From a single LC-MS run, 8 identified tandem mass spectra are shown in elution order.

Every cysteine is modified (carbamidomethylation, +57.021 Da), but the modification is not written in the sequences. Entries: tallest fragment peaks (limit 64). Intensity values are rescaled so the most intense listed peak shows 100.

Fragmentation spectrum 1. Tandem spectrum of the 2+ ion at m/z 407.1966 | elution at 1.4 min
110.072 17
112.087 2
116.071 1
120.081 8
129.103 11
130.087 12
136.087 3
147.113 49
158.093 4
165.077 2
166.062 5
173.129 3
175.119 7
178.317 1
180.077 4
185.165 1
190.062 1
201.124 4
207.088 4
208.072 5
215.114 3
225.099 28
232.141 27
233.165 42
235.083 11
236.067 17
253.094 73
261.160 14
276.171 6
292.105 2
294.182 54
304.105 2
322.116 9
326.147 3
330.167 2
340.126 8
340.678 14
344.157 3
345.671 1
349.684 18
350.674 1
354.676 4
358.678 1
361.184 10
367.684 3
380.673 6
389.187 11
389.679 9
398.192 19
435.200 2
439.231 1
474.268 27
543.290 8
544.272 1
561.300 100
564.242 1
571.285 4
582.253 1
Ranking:
- DHSLEGR	high, 99%
Molecular formula: C32H52N12O13; Organism: Homo sapiens
Peak assignments: y1 = 175.119 | y2 = 232.141 | y3 = 361.184 | y4 = 474.268 | y5 = 561.300 | y6++ = 349.684 | b2 = 253.094 | b3 = 340.126 | b5 = 582.253 | y1-NH3 = 158.093 | y2-NH3 = 215.114 | y3-NH3 = 344.157 | y5-H2O = 543.290 | y5-NH3 = 544.272 | y6-H2O++ = 340.678 | b2-H2O = 235.083 | b3-H2O = 322.116 | b4-H2O = 435.200 | b5-H2O = 564.242 | a2 = 225.099 | precursor-H2O++ = 398.192 | internal SL-CO = 173.129 | internal SL = 201.124 | internal SLE = 330.167 | immonium H = 110.072 | immonium R-NH3 = 112.087

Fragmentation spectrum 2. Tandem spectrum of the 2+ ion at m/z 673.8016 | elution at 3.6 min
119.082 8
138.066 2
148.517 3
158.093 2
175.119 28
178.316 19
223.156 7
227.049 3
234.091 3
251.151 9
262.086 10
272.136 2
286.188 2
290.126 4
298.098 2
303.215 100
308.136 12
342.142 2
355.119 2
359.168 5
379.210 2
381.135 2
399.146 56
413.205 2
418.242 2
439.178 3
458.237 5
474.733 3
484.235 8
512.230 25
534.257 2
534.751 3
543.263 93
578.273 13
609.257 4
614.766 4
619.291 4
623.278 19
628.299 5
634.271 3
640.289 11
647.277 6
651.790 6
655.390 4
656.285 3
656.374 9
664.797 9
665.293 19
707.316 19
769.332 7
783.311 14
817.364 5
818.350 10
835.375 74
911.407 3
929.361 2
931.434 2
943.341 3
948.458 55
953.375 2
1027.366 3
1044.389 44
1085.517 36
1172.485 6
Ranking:
- TCHIQECDKR	high, 99%
Molecular formula: C52H87N19O19S2; Organism: Homo sapiens
Peak assignments: y1 = 175.119 | y2 = 303.215 | y3 = 418.242 | y4 = 578.273 | y5 = 707.316 | y6 = 835.375 | y7 = 948.458 | y7++ = 474.733 | y8 = 1085.517 | y8++ = 543.263 | y9++ = 623.278 | b2 = 262.086 | b3 = 399.146 | b4 = 512.230 | b5 = 640.289 | b6 = 769.332 | b7 = 929.361 | b8 = 1044.389 | b9 = 1172.485 | y1-NH3 = 158.093 | y2-NH3 = 286.188 | y6-H2O = 817.364 | y6-NH3 = 818.350 | y7-NH3 = 931.434 | y8-H2O++ = 534.257 | y8-NH3++ = 534.751 | y9-NH3++ = 614.766 | b3-H2O = 381.135 | b8-NH3 = 1027.366 | a2 = 234.091 | a4 = 484.235 | precursor-H2O++ = 664.797 | precursor-NH3++ = 665.293 | internal HI-CO = 223.156 | internal HI = 251.151 | internal CH = 298.098 | internal HIQ = 379.210

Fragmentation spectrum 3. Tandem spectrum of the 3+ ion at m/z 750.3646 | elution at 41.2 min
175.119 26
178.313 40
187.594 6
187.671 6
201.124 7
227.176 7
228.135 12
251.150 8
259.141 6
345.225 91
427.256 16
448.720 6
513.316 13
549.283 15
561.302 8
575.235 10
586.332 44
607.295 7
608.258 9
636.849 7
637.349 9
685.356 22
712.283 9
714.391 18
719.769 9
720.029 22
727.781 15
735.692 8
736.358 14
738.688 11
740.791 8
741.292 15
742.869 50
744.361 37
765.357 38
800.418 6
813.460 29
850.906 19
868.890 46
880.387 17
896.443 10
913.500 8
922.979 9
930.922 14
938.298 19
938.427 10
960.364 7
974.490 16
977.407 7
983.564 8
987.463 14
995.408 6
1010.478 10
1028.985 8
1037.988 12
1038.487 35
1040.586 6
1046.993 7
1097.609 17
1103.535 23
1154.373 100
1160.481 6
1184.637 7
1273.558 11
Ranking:
- GVSLRPIGASCRDDSECITR	fairly high, 90%
Molecular formula: C89H153N31O33S2; Organism: Homo sapiens
Peak assignments: y1 = 175.119 | y4 = 549.283 | y6 = 765.357 | y7 = 880.387 | y8 = 995.408 | y15++ = 868.890 | y18++ = 1046.993 | b5 = 513.316 | b13++ = 685.356 | b14++ = 742.869 | b16++ = 850.906 | b17++ = 930.922 | b18++ = 987.463 | b19++ = 1037.988 | y2-NH3 = 259.141 | y8-H2O = 977.407 | y16-NH3++ = 938.427 | y18-NH3++ = 1038.487 | b19-H2O++ = 1028.985 | precursor-H2O+++ = 744.361

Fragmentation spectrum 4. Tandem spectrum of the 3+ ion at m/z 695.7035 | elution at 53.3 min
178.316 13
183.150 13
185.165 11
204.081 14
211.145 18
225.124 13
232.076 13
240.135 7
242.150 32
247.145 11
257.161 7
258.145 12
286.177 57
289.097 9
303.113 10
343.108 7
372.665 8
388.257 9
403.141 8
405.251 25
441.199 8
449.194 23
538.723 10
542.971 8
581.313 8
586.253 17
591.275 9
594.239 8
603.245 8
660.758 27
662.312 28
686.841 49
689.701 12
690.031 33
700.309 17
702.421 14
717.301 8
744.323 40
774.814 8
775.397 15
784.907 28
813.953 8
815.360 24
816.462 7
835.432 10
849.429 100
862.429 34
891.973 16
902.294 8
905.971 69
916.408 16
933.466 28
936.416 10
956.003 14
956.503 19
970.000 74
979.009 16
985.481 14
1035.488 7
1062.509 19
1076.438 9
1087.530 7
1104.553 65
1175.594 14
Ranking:
- LTEDREQIRQGLEELQK	fairly high, 90%
Molecular formula: C87H149N27O32; Organism: Homo sapiens
Peak assignments: y3 = 388.257 | y13++ = 813.953 | y14+++ = 581.313 | b13++ = 784.907 | b14++ = 849.429 | b15++ = 905.971 | b16++ = 970.000 | y2-H2O = 257.161 | y2-NH3 = 258.145 | b4-H2O = 441.199 | precursor-H2O+++ = 689.701 | precursor-NH3+++ = 690.031

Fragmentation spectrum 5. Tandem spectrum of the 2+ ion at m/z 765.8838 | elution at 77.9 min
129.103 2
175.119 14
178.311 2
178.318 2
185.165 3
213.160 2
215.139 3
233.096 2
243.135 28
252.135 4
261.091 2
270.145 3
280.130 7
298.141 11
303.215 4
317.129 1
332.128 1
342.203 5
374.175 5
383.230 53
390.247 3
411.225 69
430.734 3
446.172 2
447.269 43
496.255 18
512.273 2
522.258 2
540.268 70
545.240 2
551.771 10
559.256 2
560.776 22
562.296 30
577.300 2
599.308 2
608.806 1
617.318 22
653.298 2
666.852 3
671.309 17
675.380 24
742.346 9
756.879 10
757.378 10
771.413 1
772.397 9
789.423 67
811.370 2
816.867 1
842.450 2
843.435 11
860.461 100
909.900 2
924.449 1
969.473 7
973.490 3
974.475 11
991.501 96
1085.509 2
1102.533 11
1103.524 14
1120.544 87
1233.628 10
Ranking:
- (-17.03)-QSVIEMANLDGSKR	high, 99%
Molecular formula: C63H107N19O23S; Organism: Homo sapiens
Peak assignments: y1 = 175.119 | y2 = 303.215 | y3 = 390.247 | y4 = 447.269 | y5 = 562.296 | y6 = 675.380 | y7 = 789.423 | y8 = 860.461 | y8++ = 430.734 | y9 = 991.501 | y9++ = 496.255 | y10 = 1120.544 | y10++ = 560.776 | y11 = 1233.628 | y11++ = 617.318 | y12++ = 666.852 | b3 = 298.141 | b4 = 411.225 | b5 = 540.268 | b6 = 671.309 | b7 = 742.346 | b9 = 969.473 | y7-H2O = 771.413 | y7-NH3 = 772.397 | y8-H2O = 842.450 | y8-NH3 = 843.435 | y9-H2O = 973.490 | y9-NH3 = 974.475 | y10-H2O = 1102.533 | y10-NH3 = 1103.524 | y10-H2O++ = 551.771 | y11-NH3++ = 608.806 | b3-H2O = 280.130 | b5-H2O = 522.258 | b6-H2O = 653.298 | a3 = 270.145 | a4 = 383.230 | a5 = 512.273 | precursor-H2O++ = 756.879 | precursor-NH3++ = 757.378 | internal VI-CO = 185.165 | internal VI = 213.160 | internal IE-CO = 215.139 | internal EM-CO = 233.096 | internal IE = 243.135 | internal EM = 261.091 | internal MAN = 317.129 | internal EMA = 332.128 | internal VIE = 342.203 | internal IEM = 374.175 | internal EMAN = 446.172

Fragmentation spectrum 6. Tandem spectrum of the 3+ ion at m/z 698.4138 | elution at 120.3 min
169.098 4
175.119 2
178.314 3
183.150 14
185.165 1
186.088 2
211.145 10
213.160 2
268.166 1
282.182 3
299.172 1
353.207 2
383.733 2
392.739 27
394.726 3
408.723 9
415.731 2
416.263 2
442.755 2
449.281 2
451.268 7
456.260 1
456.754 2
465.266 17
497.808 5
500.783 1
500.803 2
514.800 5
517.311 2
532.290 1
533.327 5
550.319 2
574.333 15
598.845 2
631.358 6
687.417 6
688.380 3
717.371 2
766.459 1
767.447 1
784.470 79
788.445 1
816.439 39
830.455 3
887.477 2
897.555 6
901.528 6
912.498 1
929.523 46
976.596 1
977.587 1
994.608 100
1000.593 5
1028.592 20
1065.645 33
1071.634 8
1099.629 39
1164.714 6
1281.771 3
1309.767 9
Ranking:
- VREFVGQLVAPLPLGTGALR	high, 99%
Molecular formula: C96H161N27O25; Organism: Homo sapiens
Peak assignments: y1 = 175.119 | y4 = 416.263 | y5 = 517.311 | y6 = 574.333 | y7 = 687.417 | y8 = 784.470 | y8++ = 392.739 | y9 = 897.555 | y9++ = 449.281 | y10 = 994.608 | y10++ = 497.808 | y11 = 1065.645 | y11++ = 533.327 | y12 = 1164.714 | b4 = 532.290 | b5 = 631.358 | b6 = 688.380 | b7 = 816.439 | b7++ = 408.723 | b8 = 929.523 | b8++ = 465.266 | b9 = 1028.592 | b9++ = 514.800 | b10 = 1099.629 | b10++ = 550.319 | b11++ = 598.845 | b12 = 1309.767 | y8-H2O = 766.459 | y8-NH3 = 767.447 | y8-H2O++ = 383.733 | y10-H2O = 976.596 | y10-NH3 = 977.587 | b8-NH3 = 912.498 | b8-H2O++ = 456.260 | b8-NH3++ = 456.754 | a7 = 788.445 | a8 = 901.528 | a9 = 1000.593 | a10 = 1071.634 | a12 = 1281.771 | internal AP = 169.098 | internal PL-CO = 183.150 | internal LV-CO = 185.165 | internal GQ = 186.088 | internal PL = 211.145 | internal LV = 213.160 | internal VAP = 268.166 | internal APL = 282.182 | internal GQL = 299.172

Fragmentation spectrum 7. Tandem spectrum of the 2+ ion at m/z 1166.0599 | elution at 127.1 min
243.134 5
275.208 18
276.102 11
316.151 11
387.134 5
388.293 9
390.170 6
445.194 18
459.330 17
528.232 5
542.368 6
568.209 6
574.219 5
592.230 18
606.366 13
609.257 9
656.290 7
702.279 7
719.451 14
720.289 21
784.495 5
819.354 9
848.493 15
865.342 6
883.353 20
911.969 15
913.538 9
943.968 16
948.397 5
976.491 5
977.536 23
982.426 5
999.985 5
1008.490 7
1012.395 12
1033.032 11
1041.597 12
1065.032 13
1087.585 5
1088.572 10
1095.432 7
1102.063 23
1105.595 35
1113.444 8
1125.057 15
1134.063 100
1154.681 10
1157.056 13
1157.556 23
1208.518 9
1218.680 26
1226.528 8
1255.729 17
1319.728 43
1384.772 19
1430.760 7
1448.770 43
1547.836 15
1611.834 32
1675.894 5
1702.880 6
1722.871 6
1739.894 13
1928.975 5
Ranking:
- SDLEM(+15.99)QYETLQEELM(+15.99)ALKK	high, 99%
Molecular formula: C99H163N23O37S2; Organism: Homo sapiens
Peak assignments: y2 = 275.208 | y3 = 388.293 | y4 = 459.330 | y5 = 606.366 | y6 = 719.451 | y7 = 848.493 | y8 = 977.536 | y9 = 1105.595 | y10 = 1218.680 | y11 = 1319.728 | y12 = 1448.770 | y13 = 1611.834 | y14 = 1739.894 | y15++ = 943.968 | y16++ = 1008.490 | y17++ = 1065.032 | b3 = 316.151 | b4 = 445.194 | b5 = 592.230 | b6 = 720.289 | b7 = 883.353 | b8 = 1012.395 | b9 = 1113.444 | b10 = 1226.528 | y5-CH4SO = 542.368 | y7-CH4SO = 784.495 | y8-CH4SO = 913.538 | y9-CH4SO = 1041.597 | y9-H2O = 1087.585 | y9-NH3 = 1088.572 | y10-CH4SO = 1154.681 | y11-CH4SO = 1255.729 | y12-CH4SO = 1384.772 | y12-H2O = 1430.760 | y13-CH4SO = 1547.836 | y14-CH4SO = 1675.894 | y14-NH3 = 1722.871 | y15-CH4SO++ = 911.969 | y16-CH4SO++ = 976.491 | y16-NH3++ = 999.985 | y17-CH4SO++ = 1033.032 | b5-CH4SO = 528.232 | b5-H2O = 574.219 | b6-CH4SO = 656.290 | b6-H2O = 702.279 | b7-CH4SO = 819.354 | b7-H2O = 865.342 | b8-CH4SO = 948.397 | b9-H2O = 1095.432 | b10-H2O = 1208.518 | precursor-CH4SO++ = 1134.063 | precursor-H2O++ = 1157.056 | precursor-NH3++ = 1157.556 | internal LE = 243.134 | internal M(+15.99)Q = 276.102 | internal LEM(+15.99) = 390.170 | internal EM(+15.99)QY = 568.209

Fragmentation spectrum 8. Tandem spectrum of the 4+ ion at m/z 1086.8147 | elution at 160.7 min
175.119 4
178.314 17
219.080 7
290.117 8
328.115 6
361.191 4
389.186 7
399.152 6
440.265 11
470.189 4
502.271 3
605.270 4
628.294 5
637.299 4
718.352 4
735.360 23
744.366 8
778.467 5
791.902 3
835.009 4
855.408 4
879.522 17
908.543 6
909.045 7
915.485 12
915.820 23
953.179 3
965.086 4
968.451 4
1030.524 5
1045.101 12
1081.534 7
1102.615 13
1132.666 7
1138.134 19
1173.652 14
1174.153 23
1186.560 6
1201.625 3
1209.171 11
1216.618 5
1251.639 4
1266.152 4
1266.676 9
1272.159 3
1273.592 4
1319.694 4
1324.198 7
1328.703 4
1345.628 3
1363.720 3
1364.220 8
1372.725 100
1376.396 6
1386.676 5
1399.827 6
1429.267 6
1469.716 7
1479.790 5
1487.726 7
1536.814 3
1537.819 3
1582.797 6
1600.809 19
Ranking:
- AM(+15.99)AVLTDHPYASLTLPDDAAADCLFLRPGLPGVPPFLLHR	high, 99%
Molecular formula: C198H307N51O55S2; Organism: Homo sapiens
Peak assignments: y1 = 175.119 | y7 = 879.522 | y7++ = 440.265 | y10 = 1132.666 | y13 = 1399.827 | y14++ = 778.467 | y15++ = 835.009 | y16++ = 908.543 | y17++ = 965.086 | y18++ = 1045.101 | y19++ = 1102.615 | y20++ = 1138.134 | y21++ = 1173.652 | y22++ = 1209.171 | y23++ = 1266.676 | y24++ = 1324.198 | y25++ = 1372.725 | y25+++ = 915.485 | y26++ = 1429.267 | y26+++ = 953.179 | y27++ = 1479.790 | b2 = 219.080 | b3 = 290.117 | b4 = 389.186 | b5 = 502.271 | b7 = 718.352 | b8 = 855.408 | b11 = 1186.560 | b12 = 1273.592 | b12++ = 637.299 | b13 = 1386.676 | b14 = 1487.726 | b14++ = 744.366 | b15 = 1600.809 | y25-H2O++ = 1363.720 | y25-NH3++ = 1364.220 | b12-H2O++ = 628.294 | b14-H2O = 1469.716 | b14-H2O++ = 735.360 | b15-CH4SO = 1536.814 | b15-H2O = 1582.797 | b15-H2O++ = 791.902 | a4 = 361.191 | internal PDD = 328.115 | internal PDDA = 399.152 | internal PDDAA = 470.189 | y16++ iso1 = 909.045 | y25+++ iso1 = 915.820 | y21++ iso1 = 1174.153 | b15-CH4SO iso1 = 1537.819

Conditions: The biological source of the sample is Homo sapiens. Recorded for this sample: method: Orbitrap Fusion Lumos, trypsin digest, EThcD. The protein sample was treated with trypsin for digestion. Fragmentation = HCD.